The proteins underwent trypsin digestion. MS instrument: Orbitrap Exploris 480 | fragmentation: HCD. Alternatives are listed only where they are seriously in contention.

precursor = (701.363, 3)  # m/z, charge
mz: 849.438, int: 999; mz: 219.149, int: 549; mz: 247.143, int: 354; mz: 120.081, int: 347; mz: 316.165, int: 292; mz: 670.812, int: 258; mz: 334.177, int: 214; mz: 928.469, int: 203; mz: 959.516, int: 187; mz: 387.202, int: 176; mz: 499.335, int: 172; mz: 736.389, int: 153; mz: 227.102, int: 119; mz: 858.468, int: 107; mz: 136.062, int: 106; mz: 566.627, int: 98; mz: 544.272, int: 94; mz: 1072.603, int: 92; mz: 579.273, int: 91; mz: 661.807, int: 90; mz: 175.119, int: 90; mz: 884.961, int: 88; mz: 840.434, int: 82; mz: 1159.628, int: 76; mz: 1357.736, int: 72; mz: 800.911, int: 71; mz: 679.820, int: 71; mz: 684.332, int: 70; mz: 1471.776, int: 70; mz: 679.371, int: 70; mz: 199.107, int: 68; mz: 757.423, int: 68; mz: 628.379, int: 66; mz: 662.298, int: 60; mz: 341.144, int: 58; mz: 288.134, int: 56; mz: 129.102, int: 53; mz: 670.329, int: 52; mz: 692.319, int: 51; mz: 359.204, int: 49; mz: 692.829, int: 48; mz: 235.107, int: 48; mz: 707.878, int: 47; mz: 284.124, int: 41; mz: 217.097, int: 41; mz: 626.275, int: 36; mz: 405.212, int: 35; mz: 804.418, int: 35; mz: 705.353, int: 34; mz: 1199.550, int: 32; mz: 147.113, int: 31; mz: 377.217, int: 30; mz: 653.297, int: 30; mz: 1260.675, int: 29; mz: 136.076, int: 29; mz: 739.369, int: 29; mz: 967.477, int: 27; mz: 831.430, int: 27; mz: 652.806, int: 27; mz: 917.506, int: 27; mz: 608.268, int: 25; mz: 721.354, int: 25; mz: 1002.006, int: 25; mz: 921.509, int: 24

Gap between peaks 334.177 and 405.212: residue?
gap=71.035; residue=alanine (A); residue mass=71.037

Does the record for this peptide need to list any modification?
No, none to report.

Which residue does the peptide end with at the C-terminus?
The residue is arginine (R).

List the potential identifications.
VFSAPEGGPTSLTTEEPKVR
Confidence: 99%
Next best: n/a

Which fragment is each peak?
{"imm F": 120.081, "y1+": 175.119, "int PT": 199.107, "int FS-H2O": 217.097, "a2+": 219.149, "int PE": 227.102, "int FS": 235.107, "b2+": 247.143, "int PEG": 284.124, "b3-H2O+": 316.165, "b3+": 334.177, "int PEGG": 341.144, "a4+": 377.217, "b4-H2O+": 387.202, "b4+": 405.212, "y4+": 499.335, "y5+": 628.379, "b7-H2O+": 670.329, "y12++": 679.371, "y13++": 707.878, "y14++": 736.389, "y6+": 757.423, "y15++": 800.911, "y16-H2O++": 840.434, "y16++": 849.438, "y7+": 858.468, "y17++": 884.961, "y18++": 928.469, "y8+": 959.516, "y19++": 1002.006, "y9+": 1072.603, "y10+": 1159.628, "y11+": 1260.675, "y12+": 1357.736, "y14+": 1471.776}